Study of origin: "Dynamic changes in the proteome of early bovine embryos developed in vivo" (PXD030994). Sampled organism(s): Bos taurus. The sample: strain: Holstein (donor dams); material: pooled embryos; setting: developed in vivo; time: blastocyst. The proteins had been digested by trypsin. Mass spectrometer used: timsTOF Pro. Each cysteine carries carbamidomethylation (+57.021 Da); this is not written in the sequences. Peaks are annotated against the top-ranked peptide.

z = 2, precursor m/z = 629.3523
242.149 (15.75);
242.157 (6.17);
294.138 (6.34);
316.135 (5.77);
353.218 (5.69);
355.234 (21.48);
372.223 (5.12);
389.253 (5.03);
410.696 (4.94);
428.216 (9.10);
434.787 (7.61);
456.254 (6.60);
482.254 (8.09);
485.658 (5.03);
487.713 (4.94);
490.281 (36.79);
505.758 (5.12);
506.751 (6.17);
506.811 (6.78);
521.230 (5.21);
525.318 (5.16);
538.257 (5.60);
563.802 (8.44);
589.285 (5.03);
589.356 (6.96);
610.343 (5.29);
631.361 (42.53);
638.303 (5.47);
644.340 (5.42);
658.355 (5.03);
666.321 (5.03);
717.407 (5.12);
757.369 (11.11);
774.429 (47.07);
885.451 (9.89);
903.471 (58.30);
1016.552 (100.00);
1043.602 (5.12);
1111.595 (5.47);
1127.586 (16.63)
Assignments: y(9) (1016.552), y(8) (903.471), y(7) (774.429), y(4) (490.281), b(3) (355.234), y(10)-NH3 (1127.586), b(2) (242.149), y(8)-H2O (885.451), y(10)-H2O^2 (563.802), y(5) (589.356), b(10) (1111.595), y(6) (717.407)
Interpretation: LQLEGQVTELK - confident
Modified residues: none | Molecular formula: C55H96N14O19 | Error: -6.0 ppm | Share of listed intensity explained: 62% | Bonds covered: 7 of 10 | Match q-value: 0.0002 | Organism: Bos taurus | Precursor neutral mass: 1256.690 Da